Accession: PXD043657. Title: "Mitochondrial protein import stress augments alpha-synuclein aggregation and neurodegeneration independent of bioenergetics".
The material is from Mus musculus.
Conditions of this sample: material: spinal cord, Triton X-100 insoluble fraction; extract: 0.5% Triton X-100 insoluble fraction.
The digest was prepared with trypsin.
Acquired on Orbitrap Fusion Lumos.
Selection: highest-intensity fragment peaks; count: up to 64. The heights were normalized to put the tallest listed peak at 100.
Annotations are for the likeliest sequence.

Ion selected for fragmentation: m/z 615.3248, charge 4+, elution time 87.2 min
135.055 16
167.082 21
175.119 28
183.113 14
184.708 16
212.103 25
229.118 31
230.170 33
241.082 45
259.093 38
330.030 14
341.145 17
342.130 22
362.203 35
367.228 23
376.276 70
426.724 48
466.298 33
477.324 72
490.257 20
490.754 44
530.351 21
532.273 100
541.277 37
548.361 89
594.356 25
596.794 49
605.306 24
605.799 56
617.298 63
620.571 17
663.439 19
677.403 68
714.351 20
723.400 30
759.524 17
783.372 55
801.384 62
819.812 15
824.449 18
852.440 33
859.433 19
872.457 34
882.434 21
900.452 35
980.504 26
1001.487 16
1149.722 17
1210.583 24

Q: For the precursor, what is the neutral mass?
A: Using (m/z − 1.00728) × 4, the mass is 2457.270 Da.

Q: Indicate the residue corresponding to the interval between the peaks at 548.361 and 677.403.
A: Difference 129.042, in line with glutamate (E) (residue mass 129.043).

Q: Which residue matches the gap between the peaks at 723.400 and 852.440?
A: A difference of 129.040 is observed; it matches glutamate (E), residue mass 129.043.

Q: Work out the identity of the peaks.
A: {"229.118": "internal EV", "230.170": "intact tag", "241.082": "internal EE-H2O", "259.093": "internal EE", "362.203": "b4^2", "367.228": "b1", "376.276": "y1", "426.724": "b5^2", "466.298": "b2", "477.324": "y2", "490.754": "b6^2", "530.351": "y3-H2O", "532.273": "b7-H2O^2", "541.277": "b7^2", "548.361": "y3", "594.356": "b3", "596.794": "b8-H2O^2", "605.799": "b8^2", "677.403": "y4", "723.400": "b4", "824.449": "a5", "852.440": "b5", "859.433": "y13-H2O^2", "882.434": "b13-H2O^2", "980.504": "b6", "1210.583": "b8"}

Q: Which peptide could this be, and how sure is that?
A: [+229.1629]-HVQEEQTEVEETIEATK[+229.1629] (0.99)

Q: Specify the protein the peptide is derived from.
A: Neurofilament light polypeptide (Nefl, P08551), residues 447 to 463.